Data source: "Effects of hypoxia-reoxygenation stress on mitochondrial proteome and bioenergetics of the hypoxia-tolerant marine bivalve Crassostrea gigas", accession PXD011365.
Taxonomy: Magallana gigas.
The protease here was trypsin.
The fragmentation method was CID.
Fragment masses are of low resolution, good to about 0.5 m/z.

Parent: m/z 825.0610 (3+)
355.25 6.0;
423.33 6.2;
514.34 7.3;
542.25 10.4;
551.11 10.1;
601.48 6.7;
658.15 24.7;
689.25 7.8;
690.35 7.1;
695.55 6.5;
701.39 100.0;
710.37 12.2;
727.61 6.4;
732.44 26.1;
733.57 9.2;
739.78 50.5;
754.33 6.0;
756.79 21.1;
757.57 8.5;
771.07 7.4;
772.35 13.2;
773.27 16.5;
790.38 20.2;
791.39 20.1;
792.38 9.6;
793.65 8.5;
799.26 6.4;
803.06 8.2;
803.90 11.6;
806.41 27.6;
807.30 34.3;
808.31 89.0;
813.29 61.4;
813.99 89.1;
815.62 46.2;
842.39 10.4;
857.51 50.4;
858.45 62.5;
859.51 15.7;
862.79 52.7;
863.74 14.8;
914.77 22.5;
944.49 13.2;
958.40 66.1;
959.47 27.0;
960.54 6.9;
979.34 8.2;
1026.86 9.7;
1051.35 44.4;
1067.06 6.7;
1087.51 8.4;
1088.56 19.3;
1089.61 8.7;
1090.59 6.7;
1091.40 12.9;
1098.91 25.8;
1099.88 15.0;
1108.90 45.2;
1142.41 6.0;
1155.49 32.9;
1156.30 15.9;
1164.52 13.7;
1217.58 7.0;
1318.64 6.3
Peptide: QEDWSNVHYLTRPDLSQQEK
Estimated confidence: secure
Formula: C107H161N31O37; Calculated mass: 2472.1670 Da; Intensity explained: 48%; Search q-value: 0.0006; Observed mass: 2472.161 Da; Residues the ladder does not order: Q1-E2, H8-Y9, L10-T11, L15-K20
Assigned peaks:
355.25,b3-H2O
514.34,y4-H2O
542.25,b4-NH3
551.11,y9²⁺
658.15,y11²⁺
701.39,y17³⁺
732.44,y6
733.57,y6 iso1
739.78,y12²⁺ or y18³⁺
808.31,y13²⁺
813.99,b13²⁺
842.39,b7-NH3
857.51,y14²⁺
914.77,y15²⁺
944.49,y8
958.40,y16²⁺
979.34,b8-NH3
1051.35,y17²⁺
1108.90,y18²⁺
1142.41,b9-NH3